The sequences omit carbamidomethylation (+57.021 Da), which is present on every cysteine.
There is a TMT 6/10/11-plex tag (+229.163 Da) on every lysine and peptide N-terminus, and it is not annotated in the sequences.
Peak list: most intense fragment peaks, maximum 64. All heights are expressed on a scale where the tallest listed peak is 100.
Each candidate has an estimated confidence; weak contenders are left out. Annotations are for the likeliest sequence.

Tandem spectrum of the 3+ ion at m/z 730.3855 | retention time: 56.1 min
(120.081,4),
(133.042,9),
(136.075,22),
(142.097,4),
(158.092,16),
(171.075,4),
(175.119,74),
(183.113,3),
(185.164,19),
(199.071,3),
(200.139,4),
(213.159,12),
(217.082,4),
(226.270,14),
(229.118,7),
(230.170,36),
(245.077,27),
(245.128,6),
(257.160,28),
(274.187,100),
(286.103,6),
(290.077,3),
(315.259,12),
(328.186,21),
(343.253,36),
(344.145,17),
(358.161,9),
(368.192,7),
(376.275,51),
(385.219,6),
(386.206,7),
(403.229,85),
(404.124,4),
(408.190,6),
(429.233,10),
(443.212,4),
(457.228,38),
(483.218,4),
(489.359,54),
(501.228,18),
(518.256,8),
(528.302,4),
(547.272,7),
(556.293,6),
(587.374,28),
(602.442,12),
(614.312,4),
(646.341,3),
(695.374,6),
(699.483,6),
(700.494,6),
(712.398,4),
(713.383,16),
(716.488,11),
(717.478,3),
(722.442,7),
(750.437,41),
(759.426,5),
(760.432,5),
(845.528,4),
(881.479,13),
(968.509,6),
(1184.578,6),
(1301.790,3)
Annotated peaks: y2 489.359 | y1 376.275 | b4 750.437 | tag ion 230.170 | b1 343.253 | b3 587.374 | imm. Y 136.075 | b5 881.479 | a1 315.259 | y3 602.442 | y4 716.488 | imm. C(cam) 133.042 | a4 722.442 | b6 968.509 | b8 1184.578 | int PFY 408.190 | imm. F 120.081 | y5 845.528 | int CEN 404.124
Best candidate: IPFYMSTDCENLLK
Reliability: very high, 99%
Could also be: none
Modified residues: only the fixed ones; Chemical formula: C93[13C]8H159N19[15N]2O28S2; Theoretical neutral mass: 2188.1314 Da; Precursor error: +1.5 ppm; Cleavages seen: 11 of 13; Measured neutral mass: 2188.135 Da

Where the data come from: The analysed material came from Homo sapiens. Recorded for this sample: strain: SaOS-2; material: osteosarcoma cells; tmt mix: MST4 overexpression and empty vector control, three replicates each. Cleaved with trypsin. These are HCD spectra acquired on Orbitrap Fusion.